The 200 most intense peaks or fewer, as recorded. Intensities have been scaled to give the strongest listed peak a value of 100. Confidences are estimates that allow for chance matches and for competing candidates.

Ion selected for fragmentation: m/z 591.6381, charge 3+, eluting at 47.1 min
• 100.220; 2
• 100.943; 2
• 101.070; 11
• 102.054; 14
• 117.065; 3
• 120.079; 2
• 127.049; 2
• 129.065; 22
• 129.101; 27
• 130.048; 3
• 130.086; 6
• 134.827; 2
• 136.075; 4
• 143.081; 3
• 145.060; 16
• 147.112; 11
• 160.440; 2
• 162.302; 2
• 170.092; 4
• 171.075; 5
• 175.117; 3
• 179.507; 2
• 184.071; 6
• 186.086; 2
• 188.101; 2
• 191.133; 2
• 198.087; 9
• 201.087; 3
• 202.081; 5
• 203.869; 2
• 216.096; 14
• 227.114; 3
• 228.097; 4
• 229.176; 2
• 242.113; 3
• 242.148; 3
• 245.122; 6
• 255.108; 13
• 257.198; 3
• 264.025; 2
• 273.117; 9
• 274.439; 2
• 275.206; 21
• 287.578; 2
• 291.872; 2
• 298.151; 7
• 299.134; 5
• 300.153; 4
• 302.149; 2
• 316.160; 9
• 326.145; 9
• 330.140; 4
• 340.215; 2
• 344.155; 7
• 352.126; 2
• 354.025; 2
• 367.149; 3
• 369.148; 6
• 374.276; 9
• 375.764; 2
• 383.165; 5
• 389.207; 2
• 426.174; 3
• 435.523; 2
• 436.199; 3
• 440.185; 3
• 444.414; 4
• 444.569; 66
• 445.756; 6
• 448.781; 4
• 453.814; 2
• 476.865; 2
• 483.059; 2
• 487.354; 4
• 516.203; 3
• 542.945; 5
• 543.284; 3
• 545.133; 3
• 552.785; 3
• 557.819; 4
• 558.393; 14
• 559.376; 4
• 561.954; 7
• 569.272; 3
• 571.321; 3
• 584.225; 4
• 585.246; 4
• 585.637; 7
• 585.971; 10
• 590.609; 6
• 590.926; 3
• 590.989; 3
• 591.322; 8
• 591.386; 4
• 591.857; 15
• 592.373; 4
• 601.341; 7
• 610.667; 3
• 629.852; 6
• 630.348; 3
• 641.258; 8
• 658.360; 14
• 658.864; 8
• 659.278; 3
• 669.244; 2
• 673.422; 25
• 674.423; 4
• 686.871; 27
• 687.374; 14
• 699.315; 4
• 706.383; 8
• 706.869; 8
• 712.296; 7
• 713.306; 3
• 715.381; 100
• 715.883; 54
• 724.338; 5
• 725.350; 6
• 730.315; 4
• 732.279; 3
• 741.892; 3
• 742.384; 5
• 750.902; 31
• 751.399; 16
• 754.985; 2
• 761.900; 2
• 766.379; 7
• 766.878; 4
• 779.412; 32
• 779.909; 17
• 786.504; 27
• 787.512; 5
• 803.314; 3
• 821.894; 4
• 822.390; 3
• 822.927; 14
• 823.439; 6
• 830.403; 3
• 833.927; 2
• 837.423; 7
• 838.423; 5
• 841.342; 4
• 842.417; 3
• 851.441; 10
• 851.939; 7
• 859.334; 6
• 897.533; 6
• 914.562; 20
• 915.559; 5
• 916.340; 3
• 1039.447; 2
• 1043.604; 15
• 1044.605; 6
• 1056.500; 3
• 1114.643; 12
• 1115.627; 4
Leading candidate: AGSGAGGGGSAEQLDALVKK
How sure: 99%
Calculated monoisotopic mass: 1771.9064 Da; Precursor mass error: -7.9 ppm; Intensity explained: 69%; Bond coverage: 19 of 19; Source protein: Glutaredoxin-related protein 5, mitochondrial (GLRX5, Q86SX6); Organism: Homo sapiens; Observed mass: 1771.892 Da; Order not fixed by the main ion series: none
Ions assigned:
m/z 101.07: a2
m/z 102.05: immonium E
m/z 117.07: int(GS-CO)
m/z 127.05: int(GS-H2O)
m/z 129.07: b2
m/z 129.10: y1-H2O
m/z 130.09: y1-NH3
m/z 145.06: int(GS)
m/z 147.11: y1
m/z 184.07: int(GSG-H2O)
m/z 186.09: int(GAG)
m/z 188.10: a3
m/z 198.09: b3-H2O
m/z 201.09: int(AE)
m/z 202.08: int(GSG)
m/z 216.10: b3
m/z 242.15: int(QL)
m/z 245.12: a4
m/z 255.11: b4-H2O
m/z 257.20: y2-H2O
m/z 273.12: b4
m/z 275.21: y2
m/z 300.15: int(LDA)
m/z 316.16: a5
m/z 326.15: b5-H2O
m/z 344.16: b5
m/z 374.28: y3
m/z 383.17: b6-H2O
m/z 440.19: b7-H2O
m/z 448.78: y8-H2O²⁺
m/z 487.35: y4
m/z 557.82: y10²⁺
m/z 558.39: y5
m/z 585.64: precursor-H2O³⁺
m/z 585.97: precursor-NH3³⁺
m/z 601.34: y11²⁺
m/z 629.85: y12²⁺
m/z 630.35: y12²⁺ 13C
m/z 641.26: b10-H2O
m/z 658.36: y13²⁺
m/z 658.86: y13²⁺ 13C
m/z 659.28: b10
m/z 673.42: y6
m/z 674.42: y6 13C
m/z 686.87: y14²⁺
m/z 687.37: y14²⁺ 13C
m/z 706.38: y15-H2O²⁺
m/z 706.87: y15-NH3²⁺
m/z 712.30: b11-H2O
m/z 715.38: y15²⁺
m/z 715.88: y15²⁺ 13C
m/z 730.32: b11
m/z 741.89: y16-H2O²⁺
m/z 742.38: y16-NH3²⁺
m/z 750.90: y16²⁺
m/z 751.40: y16²⁺ 13C
m/z 779.41: y17²⁺
m/z 779.91: y17²⁺ 13C
m/z 786.50: y7
m/z 787.51: y7 13C
m/z 822.93: y18²⁺
m/z 841.34: b12-H2O
m/z 851.44: y19²⁺
m/z 851.94: y19²⁺ 13C
m/z 897.53: y8-NH3
m/z 914.56: y8
m/z 915.56: y8 13C
m/z 1043.60: y9
m/z 1044.61: y9 13C
m/z 1114.64: y10

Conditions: Species of origin: Homo sapiens. The peptide ions were fragmented by HCD.